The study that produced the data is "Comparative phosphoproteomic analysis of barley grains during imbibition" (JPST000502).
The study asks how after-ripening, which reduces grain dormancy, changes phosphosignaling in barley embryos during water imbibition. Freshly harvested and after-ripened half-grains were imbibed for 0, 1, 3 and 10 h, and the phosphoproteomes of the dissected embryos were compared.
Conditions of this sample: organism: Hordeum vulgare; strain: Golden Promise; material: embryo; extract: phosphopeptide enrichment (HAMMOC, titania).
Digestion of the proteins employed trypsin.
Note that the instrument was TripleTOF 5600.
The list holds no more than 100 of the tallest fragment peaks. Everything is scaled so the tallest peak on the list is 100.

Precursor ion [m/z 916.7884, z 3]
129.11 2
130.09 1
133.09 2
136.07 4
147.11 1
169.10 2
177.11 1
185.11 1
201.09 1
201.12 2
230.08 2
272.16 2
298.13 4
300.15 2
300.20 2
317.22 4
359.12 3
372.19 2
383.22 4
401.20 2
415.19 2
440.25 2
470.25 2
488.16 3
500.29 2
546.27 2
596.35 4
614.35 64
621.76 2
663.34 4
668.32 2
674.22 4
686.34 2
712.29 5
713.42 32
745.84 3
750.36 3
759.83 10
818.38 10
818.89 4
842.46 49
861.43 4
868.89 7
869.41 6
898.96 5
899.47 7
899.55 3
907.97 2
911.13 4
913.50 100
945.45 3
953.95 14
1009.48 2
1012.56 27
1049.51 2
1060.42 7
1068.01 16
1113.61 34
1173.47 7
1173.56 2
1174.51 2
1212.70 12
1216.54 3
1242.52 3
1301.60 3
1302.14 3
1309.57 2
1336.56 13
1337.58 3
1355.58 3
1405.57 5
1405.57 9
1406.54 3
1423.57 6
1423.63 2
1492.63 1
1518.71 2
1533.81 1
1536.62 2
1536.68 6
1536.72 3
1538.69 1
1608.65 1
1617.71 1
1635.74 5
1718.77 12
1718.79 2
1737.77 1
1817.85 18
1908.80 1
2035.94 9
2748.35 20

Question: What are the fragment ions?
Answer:
- 130.09: y1-NH3
- 136.07: Imm-Y
- 147.11: y1
- 169.10: internal-PA
- 201.09: internal-AE
- 201.12: internal-SL
- 230.08: b2
- 300.20: y3-NH3
- 317.22: y3
- 359.12: b3
- 401.20: internal-TVAE
- 488.16: b4
- 596.35: y6-H2O
- 614.35: y6
- 674.22: b6
- 712.29: b12++
- 713.42: y7
- 759.83: b13-H2O++
- 818.38: b14++
- 842.46: y8
- 868.89: b15++
- 913.50: y9
- 945.45: b17-NH3++
- 953.95: b17++
- 1009.48: b18-H2O++
- 1012.56: y10
- 1060.42: b9
- 1068.01: b19++
- 1113.61: y11
- 1173.47: b10
- 1212.70: y12
- 1301.60: b24++
- 1336.56: b11
- 1405.57: b12-H2O
- 1406.54: b12-NH3
- 1423.57: b12
- 1536.68: b13
- 1617.71: b14-H2O
- 1635.74: b14
- 1718.77: b15-H2O
- 1817.85: b16-H2O
- 2035.94: b18
- 2748.35: prec

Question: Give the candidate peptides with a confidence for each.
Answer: NDEEDAKEELYSLVTVAEVPAEGLK (99%)

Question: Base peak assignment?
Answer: The peak at m/z 913.50 is assigned to y9, which represents the last 9 residues (AEVPAEGLK), charge 1+.

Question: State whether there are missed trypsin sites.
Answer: The count is 1, after K7.